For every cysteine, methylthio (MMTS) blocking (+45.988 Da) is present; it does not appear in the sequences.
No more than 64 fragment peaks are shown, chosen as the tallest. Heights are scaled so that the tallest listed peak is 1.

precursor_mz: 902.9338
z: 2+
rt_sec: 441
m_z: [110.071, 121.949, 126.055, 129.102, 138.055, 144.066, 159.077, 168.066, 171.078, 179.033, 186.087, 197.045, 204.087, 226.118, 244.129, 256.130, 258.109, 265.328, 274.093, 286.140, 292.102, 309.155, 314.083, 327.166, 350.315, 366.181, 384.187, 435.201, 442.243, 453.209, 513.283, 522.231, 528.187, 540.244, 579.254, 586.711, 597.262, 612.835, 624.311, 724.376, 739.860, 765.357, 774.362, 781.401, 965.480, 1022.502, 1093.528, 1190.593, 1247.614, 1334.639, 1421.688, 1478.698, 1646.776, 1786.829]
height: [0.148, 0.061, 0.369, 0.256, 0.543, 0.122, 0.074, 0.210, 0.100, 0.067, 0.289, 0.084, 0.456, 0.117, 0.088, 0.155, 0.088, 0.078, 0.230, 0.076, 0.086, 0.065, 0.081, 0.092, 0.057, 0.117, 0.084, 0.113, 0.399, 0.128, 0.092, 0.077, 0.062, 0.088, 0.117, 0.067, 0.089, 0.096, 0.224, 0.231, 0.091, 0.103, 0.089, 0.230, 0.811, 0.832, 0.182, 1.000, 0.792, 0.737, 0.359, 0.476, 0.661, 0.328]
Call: TGPAGSSGPAGPSGPGGSPGPR (prob. 0.99)
Monoisotopic mass: 1803.8500 Da
Share of listed intensity explained: 62%
Neutral mass: 1803.853 Da
What each peak is:
1190.593,y14
1022.502,y12
965.480,y11
1247.614,y15
1334.639,y16
1646.776,y20
1478.698,y18
1421.688,y17
724.376,y8
781.401,y9
624.311,y15++
1093.528,y13
256.130,b3
453.209,b6-H2O
366.181,b5-H2O
226.118,int(GPA)
765.357,b10-H2O
327.166,b4
513.283,y5
739.860,y18++
597.262,b8-H2O
540.244,b7-H2O
384.187,b5
159.077,b2
309.155,b4-H2O

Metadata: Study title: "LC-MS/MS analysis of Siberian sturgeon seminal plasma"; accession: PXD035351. The sample is from Acipenser baerii. Seminal plasma by double centrifugation, 3 kDa concentration; TCEP reduction, MMTS alkylation, trypsin digestion, HLB desalting; Evosep One with C18 column, Orbitrap Exploris 480 DDA HCD, four MS1 ranges (350-600, 600-800, 800-1400, 350-1400 m/z). Experimental condition: material: seminal plasma; treatment: LH-RH injection. The peptides come from proteins digested with trypsin. Analysis was carried out on Orbitrap Exploris 480.